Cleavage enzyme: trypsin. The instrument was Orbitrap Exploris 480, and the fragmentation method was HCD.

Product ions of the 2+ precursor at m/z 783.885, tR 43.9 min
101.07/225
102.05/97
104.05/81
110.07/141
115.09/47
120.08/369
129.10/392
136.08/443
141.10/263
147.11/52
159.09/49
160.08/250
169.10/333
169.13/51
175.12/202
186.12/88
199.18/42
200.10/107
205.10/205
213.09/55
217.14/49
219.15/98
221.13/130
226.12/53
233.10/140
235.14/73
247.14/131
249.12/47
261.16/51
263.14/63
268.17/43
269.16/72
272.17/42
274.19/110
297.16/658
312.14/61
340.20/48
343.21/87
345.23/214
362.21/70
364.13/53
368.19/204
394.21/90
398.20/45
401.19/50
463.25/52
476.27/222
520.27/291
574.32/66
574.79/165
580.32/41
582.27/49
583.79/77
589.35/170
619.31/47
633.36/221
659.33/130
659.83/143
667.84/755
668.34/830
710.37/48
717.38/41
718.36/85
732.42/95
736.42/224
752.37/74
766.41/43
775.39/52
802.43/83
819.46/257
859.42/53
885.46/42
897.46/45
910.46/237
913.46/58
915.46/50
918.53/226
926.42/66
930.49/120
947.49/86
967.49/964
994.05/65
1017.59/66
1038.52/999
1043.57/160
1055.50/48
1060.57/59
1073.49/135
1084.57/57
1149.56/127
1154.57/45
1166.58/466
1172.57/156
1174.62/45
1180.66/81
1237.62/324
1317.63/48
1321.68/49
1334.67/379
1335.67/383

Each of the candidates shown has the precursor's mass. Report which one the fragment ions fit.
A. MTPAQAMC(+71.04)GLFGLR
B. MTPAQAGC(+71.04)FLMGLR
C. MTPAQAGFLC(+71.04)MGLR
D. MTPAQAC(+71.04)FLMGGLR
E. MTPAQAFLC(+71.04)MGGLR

B, peptide MTPAQAGC(+71.04)FLMGLR.

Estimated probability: 90%
Peak annotations: {"101.07": "immonium Q", "104.05": "immonium M", "120.08": "immonium F", "141.10": "internal-PA-CO", "169.10": "internal-PA", "175.12": "y1", "200.10": "internal-AQ", "205.10": "a2", "233.10": "b2", "261.16": "internal-FL", "297.16": "internal-PAQ", "312.14": "b3-H2O", "345.23": "y3", "368.19": "internal-PAQA", "398.20": "internal-TPAQ", "401.19": "b4", "476.27": "y4", "582.27": "b6-H2O", "583.79": "y10^2", "589.35": "y5", "619.31": "y11^2", "659.33": "y12-NH3^2", "659.83": "y12-NH3^2 isotope", "667.84": "y12^2", "668.34": "y12^2 isotope", "718.36": "y13^2", "736.42": "y6", "910.46": "y7", "967.49": "y8", "1038.52": "y9", "1073.49": "b10-H2O", "1149.56": "y10-NH3", "1166.58": "y10", "1237.62": "y11", "1334.67": "y12", "1335.67": "y12 isotope"}